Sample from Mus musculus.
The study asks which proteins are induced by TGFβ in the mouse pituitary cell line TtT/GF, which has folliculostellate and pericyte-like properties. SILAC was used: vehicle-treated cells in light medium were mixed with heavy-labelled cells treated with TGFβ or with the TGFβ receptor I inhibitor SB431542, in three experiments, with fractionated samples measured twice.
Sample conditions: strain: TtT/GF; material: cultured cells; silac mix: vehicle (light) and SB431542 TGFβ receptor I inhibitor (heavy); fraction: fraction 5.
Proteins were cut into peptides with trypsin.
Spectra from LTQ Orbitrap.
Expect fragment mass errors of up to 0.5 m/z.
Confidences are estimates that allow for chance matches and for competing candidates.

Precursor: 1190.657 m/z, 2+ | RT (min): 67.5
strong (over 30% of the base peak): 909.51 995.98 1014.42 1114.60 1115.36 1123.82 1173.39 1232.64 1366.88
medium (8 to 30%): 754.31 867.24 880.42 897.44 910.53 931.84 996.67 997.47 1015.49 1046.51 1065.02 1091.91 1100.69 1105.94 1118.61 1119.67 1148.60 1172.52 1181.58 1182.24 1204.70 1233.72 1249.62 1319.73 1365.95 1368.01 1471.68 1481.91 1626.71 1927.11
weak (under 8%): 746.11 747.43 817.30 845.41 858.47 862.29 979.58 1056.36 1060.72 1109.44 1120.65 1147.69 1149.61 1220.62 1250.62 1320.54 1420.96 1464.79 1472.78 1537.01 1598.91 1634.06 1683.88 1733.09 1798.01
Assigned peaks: [(754.31, "y7"), (1014.42, "y9 +PY"), (1148.60, "y10 +K(+6)"), (1471.68, "y13 +PLL"), (1634.06, "y14 +R(+6)"), (1733.09, "y15 +V"), (867.24, "y15++"), (931.84, "y16++ +E"), (995.98, "y17++ +E"), (1060.72, "y18++ +E"), (747.43, "b6"), (909.51, "b7 +R(+6)"), (1232.64, "b10 +PLL"), (1366.88, "b11 +K(+6)"), (1626.71, "b13 +PY"), (1683.88, "b14 +G"), (1798.01, "b15 +N"), (1927.11, "b16 +E"), (1114.60, "b19++ +MAV"), (1204.70, "a10"), (1598.91, "a13"), (1181.58, "parent-H2O++"), (910.53, "b7 isotope"), (1015.49, "y9 isotope"), (1149.61, "y10 isotope"), (1233.72, "b10 isotope"), (1368.01, "b11 isotope"), (1472.78, "y13 isotope")]
Top hit: FLEEEVR(+6)PLLK(+6)PYGNEMAVK(+6)
Assignment confidence: near certain
Modified residues: a heavy SILAC label on R7, a heavy SILAC label on K11 and a heavy SILAC label on K20 | Molecular formula: C90[13C]18H172N26O31S | Monoisotopic mass: 2379.3006 Da | Explained intensity: 53% | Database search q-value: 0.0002 | Protein's organism: Mus musculus | Neutral mass: 2379.299 Da